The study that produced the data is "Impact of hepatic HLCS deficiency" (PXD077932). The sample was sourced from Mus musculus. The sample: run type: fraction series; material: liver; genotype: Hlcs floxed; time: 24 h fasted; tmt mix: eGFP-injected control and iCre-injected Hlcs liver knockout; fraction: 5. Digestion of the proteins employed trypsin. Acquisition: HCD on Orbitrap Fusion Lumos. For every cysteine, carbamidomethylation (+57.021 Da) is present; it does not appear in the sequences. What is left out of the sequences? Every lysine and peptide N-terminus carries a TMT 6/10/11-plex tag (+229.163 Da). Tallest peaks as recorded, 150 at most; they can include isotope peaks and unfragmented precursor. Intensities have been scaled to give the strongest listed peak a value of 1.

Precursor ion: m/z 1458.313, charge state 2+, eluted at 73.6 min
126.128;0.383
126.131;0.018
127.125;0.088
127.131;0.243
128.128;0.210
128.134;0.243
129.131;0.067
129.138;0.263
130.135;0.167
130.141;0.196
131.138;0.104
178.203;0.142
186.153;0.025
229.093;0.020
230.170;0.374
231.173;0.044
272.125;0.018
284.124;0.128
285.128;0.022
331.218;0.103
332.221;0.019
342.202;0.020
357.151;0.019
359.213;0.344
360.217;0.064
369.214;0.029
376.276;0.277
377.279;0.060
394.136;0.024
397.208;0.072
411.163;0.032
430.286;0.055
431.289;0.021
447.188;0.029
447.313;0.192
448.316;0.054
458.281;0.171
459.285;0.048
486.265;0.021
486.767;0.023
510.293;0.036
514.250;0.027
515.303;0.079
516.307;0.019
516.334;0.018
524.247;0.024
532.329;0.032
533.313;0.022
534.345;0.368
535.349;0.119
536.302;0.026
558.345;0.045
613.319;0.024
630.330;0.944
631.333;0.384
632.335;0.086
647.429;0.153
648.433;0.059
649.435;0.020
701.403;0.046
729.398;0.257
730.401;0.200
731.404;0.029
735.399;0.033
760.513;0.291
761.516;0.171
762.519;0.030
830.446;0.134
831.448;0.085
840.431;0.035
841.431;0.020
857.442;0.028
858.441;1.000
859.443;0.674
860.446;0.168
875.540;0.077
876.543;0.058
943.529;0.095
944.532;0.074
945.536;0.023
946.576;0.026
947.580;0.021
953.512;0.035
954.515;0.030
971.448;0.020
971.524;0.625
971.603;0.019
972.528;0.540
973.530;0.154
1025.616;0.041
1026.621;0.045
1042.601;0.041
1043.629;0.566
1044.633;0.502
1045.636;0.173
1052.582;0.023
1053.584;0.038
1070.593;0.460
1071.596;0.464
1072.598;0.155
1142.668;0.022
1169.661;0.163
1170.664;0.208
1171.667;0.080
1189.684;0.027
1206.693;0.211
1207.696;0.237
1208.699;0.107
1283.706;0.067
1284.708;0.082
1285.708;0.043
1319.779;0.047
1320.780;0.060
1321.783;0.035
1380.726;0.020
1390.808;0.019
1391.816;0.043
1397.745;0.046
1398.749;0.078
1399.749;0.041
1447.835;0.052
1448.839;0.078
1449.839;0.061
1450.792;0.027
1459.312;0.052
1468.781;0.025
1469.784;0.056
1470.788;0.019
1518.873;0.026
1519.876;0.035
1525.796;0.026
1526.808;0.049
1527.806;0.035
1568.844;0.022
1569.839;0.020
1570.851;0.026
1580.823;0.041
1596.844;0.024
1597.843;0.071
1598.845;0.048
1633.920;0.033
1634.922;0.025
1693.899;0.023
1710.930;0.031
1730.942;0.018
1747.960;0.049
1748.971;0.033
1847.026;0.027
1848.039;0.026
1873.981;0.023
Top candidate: EVGDVEIVVNNAGAIYPADLLSAK
Confidence: 0.99
Other possibilities: none
PTMs: only the fixed ones | Formula: C125[13C]8H217N29[15N]2O41 | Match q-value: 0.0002 | Organism: Mus musculus | Observed mass: 2914.611 Da | Residues the ladder does not order: none
Fragment annotation: 858.441 = b6, 630.330 = b4, 859.443 = b6 M+1, 971.524 = b7, 1043.629 = y8, 972.528 = b7 M+1, 1044.633 = y8 M+1, 1071.596 = b8 M+1, 1070.593 = b8, 631.333 = b4 M+1, 126.128 = reporter, 230.170 = whole tag, 534.345 = y3, 359.213 = b1, 760.513 = y5, 376.276 = y1, 129.138 = reporter, 729.398 = b5, 127.131 = reporter, 128.134 = reporter, 1207.696 = y9 M+1, 1206.693 = y9, 128.128 = reporter, 1170.664 = b9 M+1, 730.401 = b5 M+1, 130.141 = reporter, 447.313 = y2, 1045.636 = y8 M+2, 761.516 = y5 M+1, 458.281 = b2, 860.446 = b6 M+2, 130.135 = reporter, 1169.661 = b9, 1072.598 = b8 M+2, 973.530 = b7 M+2, 647.429 = y4, 830.446 = a6, 284.124 = int PAD, 535.349 = y3 M+1, 1208.699 = y9 M+2, 131.138 = reporter, 331.218 = a1, 943.529 = a7, 127.125 = reporter, 632.335 = b4 M+2, 831.448 = a6 M+1, 1284.708 = b10 M+1, 1171.667 = b9 M+2, 515.303 = b3, 1448.839 = y12 M+1, 875.540 = y6, 944.532 = a7 M+1, 397.208 = int PADL, 1283.706 = b10, 129.131 = reporter, 360.217 = b1 M+1, 1449.839 = y12 M+2, 377.279 = y1 M+1, 1320.780 = y10 M+1, 648.433 = y4 M+1, 876.543 = y6 M+1, 430.286 = a2, 448.316 = y2 M+1, 1447.835 = y12, 459.285 = b2 M+1, 1319.779 = y10, 1397.745 = b11, 701.403 = a5, 1026.621 = y8-H2O M+1, 231.173 = whole tag M+1, 1285.708 = b10 M+2, 1042.601 = a8, 1025.616 = y8-H2O, 510.293 = int PADLL, 1519.876 = y13 M+1, 840.431 = b6-H2O, 1321.783 = y10 M+2, 953.512 = b7-H2O, 954.515 = b7-H2O M+1, 762.519 = y5 M+2, 731.404 = b5 M+2, 447.188 = int YPAD, 1570.851 = a14 M+2, 1518.873 = y13, 1525.796 = b13, 946.576 = y7, 1468.781 = b12, 1596.844 = b14, 945.536 = a7 M+2, 1052.582 = b8-H2O, 1568.844 = a14, 285.128 = int PAD M+1, 431.289 = a2 M+1, 947.580 = y7 M+1, 649.435 = y4 M+2, 1380.726 = b11-NH3, 229.093 = int NN, 342.202 = int VEI, 841.431 = b6-H2O M+1, 1569.839 = a14 M+1, 332.221 = a1 M+1, 357.151 = int NNAG, 1390.808 = y11, 516.307 = b3 M+1, 272.125 = int VGD, 516.334 = y3-H2O, 126.131 = reporter